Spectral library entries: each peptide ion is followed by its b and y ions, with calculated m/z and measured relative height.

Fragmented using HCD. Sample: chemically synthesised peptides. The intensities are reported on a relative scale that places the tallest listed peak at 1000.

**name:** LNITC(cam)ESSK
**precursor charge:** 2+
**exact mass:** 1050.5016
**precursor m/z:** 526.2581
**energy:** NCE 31
ProductMz,Abundance,Annotation
147.113,40,y(1)
228.134,878,b(2)
234.145,67,y(2)
321.177,187,y(3)
341.218,39,b(3)
356.153,23,y(6)++
412.695,23,y(7)++
442.266,21,b(4)
450.219,130,y(4)
610.250,436,y(5)
711.298,1000,y(6)
824.382,779,y(7)
938.425,440,y(8)
$$$$

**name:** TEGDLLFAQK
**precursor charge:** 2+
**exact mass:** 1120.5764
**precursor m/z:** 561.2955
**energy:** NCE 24
ProductMz,Abundance,Annotation
147.113,154,y(1)
231.098,734,b(2)
275.171,50,y(2)
288.119,57,b(3)
346.208,117,y(3)
403.146,81,b(4)
493.277,256,y(4)
510.772,37,y(9)++
516.230,40,b(5)
606.361,189,y(5)
629.314,79,b(6)
719.445,117,y(6)
834.472,80,y(7)
891.493,1000,y(8)
975.478,40,b(9)
1020.536,60,y(9)
$$$$

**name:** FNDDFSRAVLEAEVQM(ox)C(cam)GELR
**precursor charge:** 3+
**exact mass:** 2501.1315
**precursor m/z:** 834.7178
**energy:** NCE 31
ProductMz,Abundance,Annotation
175.119,655,y(1)
262.119,319,b(2)
288.203,475,y(2)
377.146,103,b(3)
417.246,191,y(3)
455.199,217,y(7)++
474.267,457,y(4)
477.209,176,b(8)++
492.173,124,b(4)
504.734,268,y(8)++
526.743,136,b(9)++
583.285,219,b(10)++
634.298,875,y(5)
647.807,277,b(11)++
683.325,284,b(12)++
781.333,754,y(6)
909.392,1000,y(7)
953.411,231,b(8)
1008.460,471,y(8)
1052.480,738,b(9)
1121.017,284,y(19)++
1137.503,307,y(9)
1165.564,580,b(10)
1208.540,274,y(10)
1294.606,405,b(11)
1337.582,188,y(11)
1365.643,147,b(12)
1450.667,143,y(12)
1494.686,454,b(13)
$$$$

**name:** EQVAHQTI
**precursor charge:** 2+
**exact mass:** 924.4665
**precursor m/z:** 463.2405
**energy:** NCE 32
ProductMz,Abundance,Annotation
132.102,1000,y(1)
233.150,456,y(2)
258.108,673,b(2)
357.177,225,b(3)
361.208,287,y(3)
498.267,708,y(4)
565.273,180,b(5)
569.304,710,y(5)
668.373,891,y(6)
693.331,86,b(6)
794.379,127,b(7)
$$$$

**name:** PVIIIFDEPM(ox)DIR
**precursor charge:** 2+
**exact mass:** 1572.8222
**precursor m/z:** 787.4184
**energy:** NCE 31
ProductMz,Abundance,Annotation
175.119,65,y(1)
197.128,918,b(2)
288.203,212,y(2)
310.213,1000,b(3)
423.297,503,b(4)
536.381,91,b(5)
647.318,209,y(5)
683.449,12,b(6)
776.361,192,y(6)
798.476,10,b(7)
891.388,220,y(7)
1038.456,514,y(8)
1151.540,405,y(9)
1264.624,253,y(10)
1377.708,130,y(11)
$$$$

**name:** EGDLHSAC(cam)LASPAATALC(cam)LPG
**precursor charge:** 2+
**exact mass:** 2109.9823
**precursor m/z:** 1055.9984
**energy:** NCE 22
ProductMz,Abundance,Annotation
173.092,304,y(2)
286.176,108,y(3)
446.207,85,y(4)
559.291,27,y(5)
741.338,34,b(15)++
776.857,137,b(16)++
833.399,251,b(17)++
870.341,24,b(8)
913.414,462,b(18)++
969.956,1000,b(19)++
983.425,65,b(9)
1018.482,70,b(20)++
1054.462,179,b(10)
1057.535,73,y(11)
1141.494,155,b(11)
1552.706,27,b(16)
$$$$

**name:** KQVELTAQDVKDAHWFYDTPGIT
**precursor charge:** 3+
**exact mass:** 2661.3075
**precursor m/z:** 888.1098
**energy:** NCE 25
ProductMz,Abundance,Annotation
120.066,102,y(1)
233.150,95,y(2)
356.229,67,b(3)
387.224,1000,y(4)
485.272,57,b(4)
488.271,99,y(5)
598.356,75,b(5)
699.404,56,b(6)
770.441,64,b(7)
782.410,171,b(14)++
875.450,207,b(15)++
948.984,245,b(16)++
1013.526,172,b(9)
1030.515,185,b(17)++
1088.029,321,b(18)++
1138.553,783,b(19)++
1215.590,436,b(21)++
$$$$

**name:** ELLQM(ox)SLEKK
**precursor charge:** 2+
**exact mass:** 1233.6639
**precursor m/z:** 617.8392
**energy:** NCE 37
ProductMz,Abundance,Annotation
147.113,407,y(1)
243.134,1000,b(2)
275.208,656,y(2)
356.218,80,b(3)
404.250,239,y(3)
440.234,98,y(7)++
484.277,32,b(4)
496.776,240,y(8)++
517.334,166,y(4)
553.318,62,y(9)++
604.366,474,y(5)
718.344,41,b(6)
751.402,567,y(6)
879.460,355,y(7)
992.544,329,y(8)
$$$$